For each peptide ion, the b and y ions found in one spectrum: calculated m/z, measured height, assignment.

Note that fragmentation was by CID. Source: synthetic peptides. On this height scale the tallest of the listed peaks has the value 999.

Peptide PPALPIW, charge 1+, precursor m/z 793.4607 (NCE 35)
[379.234,999] "b4"
[589.371,679] "b6"
[415.234,260] "y3"
[266.150,130] "b3"
[528.318,120] "y4"
[476.287,110] "b5"
[696.408,100] "y6"
[318.181,30] "y2"

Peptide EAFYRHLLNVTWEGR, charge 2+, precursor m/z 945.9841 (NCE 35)
[881.463,999] "y14++"
[1224.648,609] "y10"
[974.505,260] "y8"
[667.320,210] "b5"
[1087.589,210] "y9"
[1659.828,210] "b13"
[861.421,180] "y7"
[648.310,140] "y5"
[1243.658,120] "b10"
[1030.547,110] "b8"
[917.463,100] "b7"
[747.378,80] "y6"
[772.410,80] "y12++"
[547.262,70] "y4"
[804.379,70] "b6"
[1144.590,70] "b9"
[1716.849,70] "b14"
[845.944,60] "y13++"
[572.799,50] "b9++"
[690.878,50] "y11++"
[830.418,50] "b13++"
[1344.706,50] "b11"
[1530.785,50] "b12"
[612.828,40] "y10++"
[348.155,30] "b3"
[622.333,30] "b10++"
[858.928,30] "b14++"
[361.183,20] "y3"
[672.857,20] "b11++"
[765.896,20] "b12++"
[459.235,10] "b7++"
[511.219,10] "b4"

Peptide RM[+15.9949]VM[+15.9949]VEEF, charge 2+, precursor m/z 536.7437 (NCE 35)
[454.204,999] "b7++"
[907.401,789] "b7"
[778.359,689] "b6"
[649.316,330] "b5"
[166.086,260] "y1"
[295.129,190] "y2"
[389.683,190] "b6++"
[550.248,140] "b4"
[424.171,100] "y3"
[523.240,80] "y4"
[403.212,60] "b3"
[325.162,30] "b5++"
[670.275,30] "y5"
[304.144,10] "b2"

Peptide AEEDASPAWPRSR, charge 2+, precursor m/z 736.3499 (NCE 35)
[514.275,999] "y9++"
[636.310,330] "y11++"
[515.305,260] "y4"
[571.789,180] "y10++"
[435.241,130] "y7++"
[701.384,70] "y5"
[869.474,60] "y7"
[516.194,50] "b5"
[700.278,40] "b7"
[957.395,40] "b9"
[262.151,20] "y2"
[445.157,20] "b4"
[603.226,20] "b6"
[956.506,20] "y8"
[1297.581,20] "b12"
[771.316,10] "b8"
[772.421,10] "y6"
[1210.549,10] "b11"

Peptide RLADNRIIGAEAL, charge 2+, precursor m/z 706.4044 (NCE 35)
[956.552,999] "y9"
[456.257,859] "b4"
[605.339,400] "b11++"
[640.857,290] "b12++"
[540.817,70] "b10++"
[1009.590,60] "b9"
[476.788,50] "b8++"
[363.704,40] "b6++"
[1255.700,40] "y12"
[341.230,30] "b3"
[505.299,30] "b9++"
[726.401,30] "b6"
[1142.616,30] "y11"
[420.246,20] "b7++"
[460.240,20] "y5"
[570.299,20] "b5"
[686.408,20] "y7"
[842.509,20] "y8"
[1071.579,20] "y10"
[270.192,10] "b2"
[573.324,10] "y6"
[628.354,10] "y12++"
[1080.627,10] "b10"

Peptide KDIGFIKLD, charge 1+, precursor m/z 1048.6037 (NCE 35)
[674.387,999] "b6"
[915.566,969] "b8"
[802.482,859] "b7"
[805.482,619] "y7"
[920.509,300] "y8"
[561.303,260] "b5"
[357.213,110] "b3"
[692.398,110] "y6"
[375.224,100] "y3"
[488.308,60] "y4"
[414.235,20] "b4"
[635.376,20] "y5"

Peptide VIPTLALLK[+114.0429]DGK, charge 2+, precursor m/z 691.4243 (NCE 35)
[585.348,999] "y10++"
[561.299,60] "y4"
[1169.689,60] "y10"
[674.383,50] "y5"
[821.549,40] "b8"
[858.504,40] "y7"
[595.381,30] "b6"
[787.467,30] "y6"
[319.161,20] "y3"
[641.890,20] "y11++"
[708.465,20] "b7"
[971.588,20] "y8"
[1063.687,20] "b9"
[524.344,10] "b5"

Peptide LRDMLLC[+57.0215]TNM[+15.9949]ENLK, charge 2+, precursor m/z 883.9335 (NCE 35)
[865.408,999] "y7"
[742.428,530] "b6"
[629.344,214] "b5"
[1025.439,204] "y8"
[810.881,173] "b13++"
[754.339,153] "b12++"
[902.459,153] "b7"
[1393.627,143] "b11"
[1117.549,122] "b9"
[374.240,112] "y3"
[1003.506,112] "b8"
[827.391,102] "y13++"
[1382.648,102] "y11"
[1620.754,102] "b13"
[385.219,92] "b3"
[1251.607,92] "y10"
[764.361,71] "y6"
[1138.523,71] "y9"
[1264.585,71] "b10"
[516.260,61] "b4"
[632.796,61] "b10++"
[697.317,61] "b11++"
[503.282,51] "y4"
[1497.675,51] "y12"
[1507.670,51] "b12"
[626.307,41] "y10++"
[650.318,41] "y5"
[559.278,31] "b9++"
[569.765,31] "y9++"
[691.827,31] "y11++"
[749.341,31] "y12++"
[260.197,20] "y2"
[270.192,20] "b2"
[502.257,20] "b8++"

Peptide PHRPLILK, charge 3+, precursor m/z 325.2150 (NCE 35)
[438.793,999] "y7++"
[414.266,340] "b7++"
[370.263,300] "y6++"
[357.724,280] "b6++"
[147.113,120] "y1"
[235.119,90] "b2"
[292.213,80] "y5++"
[391.220,80] "b3"
[301.182,60] "b5++"
[196.114,50] "b3++"
[373.281,50] "y3"
[260.197,40] "y2"
[583.418,40] "y5"
[601.357,30] "b5"
[243.686,20] "y4++"
[714.441,20] "b6"
[486.365,10] "y4"

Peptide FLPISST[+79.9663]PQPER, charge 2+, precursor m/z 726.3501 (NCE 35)
[596.274,999] "y10++"
[626.326,110] "y5"
[981.404,70] "y8"
[1191.541,60] "y10"
[558.329,50] "b5"
[401.214,40] "y3"
[547.748,40] "y9++"
[261.160,30] "b2"
[358.213,30] "b3"
[894.372,30] "y7"
[471.297,20] "b4"
[645.361,20] "b6"
[807.340,20] "y6"
[1051.486,20] "b9"
[529.273,10] "y4"
[652.816,10] "y11++"
[826.375,10] "b7"

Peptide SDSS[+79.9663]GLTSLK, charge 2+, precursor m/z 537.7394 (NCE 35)
[448.277,999] "y4"
[872.412,769] "y8"
[347.229,579] "y3"
[436.710,480] "y8++"
[203.066,470] "b2"
[618.382,300] "y6"
[785.380,200] "y7"
[260.197,150] "y2"
[494.223,150] "y9++"
[627.202,140] "b6"
[561.361,100] "y5"
[290.098,90] "b3"
[728.250,90] "b7"
[928.366,80] "b9"
[514.118,60] "b5"
[457.097,40] "b4"
[815.282,30] "b8"
[309.695,20] "y6++"
[281.184,10] "y5++"
[393.194,10] "y7++"